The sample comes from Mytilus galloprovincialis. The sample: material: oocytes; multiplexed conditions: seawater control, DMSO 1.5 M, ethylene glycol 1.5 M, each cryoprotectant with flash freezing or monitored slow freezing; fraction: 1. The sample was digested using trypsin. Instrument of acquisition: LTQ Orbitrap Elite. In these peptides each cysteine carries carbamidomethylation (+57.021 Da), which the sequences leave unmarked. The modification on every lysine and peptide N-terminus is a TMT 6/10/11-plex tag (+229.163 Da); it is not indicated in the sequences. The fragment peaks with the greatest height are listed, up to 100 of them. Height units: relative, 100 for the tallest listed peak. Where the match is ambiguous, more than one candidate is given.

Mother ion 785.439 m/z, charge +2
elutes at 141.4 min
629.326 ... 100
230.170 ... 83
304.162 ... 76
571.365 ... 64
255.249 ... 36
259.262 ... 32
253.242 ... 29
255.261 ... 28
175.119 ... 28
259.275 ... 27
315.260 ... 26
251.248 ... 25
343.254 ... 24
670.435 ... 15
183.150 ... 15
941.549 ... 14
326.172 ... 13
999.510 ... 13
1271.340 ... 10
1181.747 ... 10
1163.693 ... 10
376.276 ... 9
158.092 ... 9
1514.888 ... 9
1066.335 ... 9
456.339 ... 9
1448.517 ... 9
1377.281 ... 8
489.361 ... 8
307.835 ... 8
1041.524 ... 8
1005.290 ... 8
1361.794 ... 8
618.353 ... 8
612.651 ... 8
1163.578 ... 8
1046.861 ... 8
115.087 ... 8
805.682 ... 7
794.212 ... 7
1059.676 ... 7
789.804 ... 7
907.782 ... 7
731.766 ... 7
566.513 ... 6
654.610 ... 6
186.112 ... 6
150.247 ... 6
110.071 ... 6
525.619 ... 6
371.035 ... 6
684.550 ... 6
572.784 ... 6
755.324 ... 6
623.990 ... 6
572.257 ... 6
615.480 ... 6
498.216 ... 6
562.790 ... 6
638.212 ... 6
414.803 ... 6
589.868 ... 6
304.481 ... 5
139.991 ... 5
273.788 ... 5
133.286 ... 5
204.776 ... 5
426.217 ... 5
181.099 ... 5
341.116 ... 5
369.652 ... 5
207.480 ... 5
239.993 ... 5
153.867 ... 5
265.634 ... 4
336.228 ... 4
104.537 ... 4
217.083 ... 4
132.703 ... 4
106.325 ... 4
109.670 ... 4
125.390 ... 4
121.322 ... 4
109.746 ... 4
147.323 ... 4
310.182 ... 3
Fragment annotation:
- 158.092: y1-NH3
- 175.119: y1
- 230.170: whole tag
- 304.162: y2
- 315.260: a1
- 326.172: internal DPI
- 343.254: b1
- 456.339: b2
- 571.365: b3
- 629.326: y5
- 670.435: b4
- 941.549: b7
- 999.510: y9
Plausible peptides:
* IIN[Deamidated]VVGDPIDER 0.99
Modifications: deamidation on N3
Elemental formula: C66[13C]4H117N16[15N]O23
Explained intensity: 44%
Bonds covered: 7 of 11
Organism: Mytilus galloprovincialis
Precursor neutral mass: 1568.863 Da